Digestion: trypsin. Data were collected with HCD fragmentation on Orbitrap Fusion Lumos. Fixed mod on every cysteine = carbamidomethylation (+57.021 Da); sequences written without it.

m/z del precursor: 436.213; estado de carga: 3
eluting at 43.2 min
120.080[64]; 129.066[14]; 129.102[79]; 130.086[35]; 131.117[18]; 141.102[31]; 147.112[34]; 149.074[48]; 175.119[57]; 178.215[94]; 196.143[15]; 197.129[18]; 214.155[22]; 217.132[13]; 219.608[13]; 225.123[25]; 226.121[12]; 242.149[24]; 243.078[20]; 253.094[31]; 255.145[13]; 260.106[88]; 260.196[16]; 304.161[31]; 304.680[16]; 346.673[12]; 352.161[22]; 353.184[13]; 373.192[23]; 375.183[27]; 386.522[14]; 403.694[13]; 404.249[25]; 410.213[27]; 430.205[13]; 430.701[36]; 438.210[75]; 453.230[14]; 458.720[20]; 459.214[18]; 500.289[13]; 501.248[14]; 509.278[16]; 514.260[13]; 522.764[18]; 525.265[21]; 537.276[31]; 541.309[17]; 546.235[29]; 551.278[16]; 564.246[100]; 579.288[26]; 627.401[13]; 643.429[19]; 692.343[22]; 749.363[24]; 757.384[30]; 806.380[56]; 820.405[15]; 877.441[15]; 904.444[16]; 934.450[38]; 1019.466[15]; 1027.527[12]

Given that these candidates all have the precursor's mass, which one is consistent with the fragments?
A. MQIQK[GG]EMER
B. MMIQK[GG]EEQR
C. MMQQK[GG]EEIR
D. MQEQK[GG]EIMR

A fits best.

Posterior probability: 0.99
Assigned peaks: 564.246 [y4], 260.106 [b2], 175.119 [y1], 806.380 [y5], 934.450 [y6], 304.161 [y2], 546.235 [y4-H2O], 579.288 [y8-H2O 2+], 373.192 [b3], 243.078 [b2-NH3], 458.720 [y6-H2O 2+], 459.214 [y6-NH3 2+], 501.248 [b4], 403.694 [y5 2+], 430.205 [p-H2O 3+]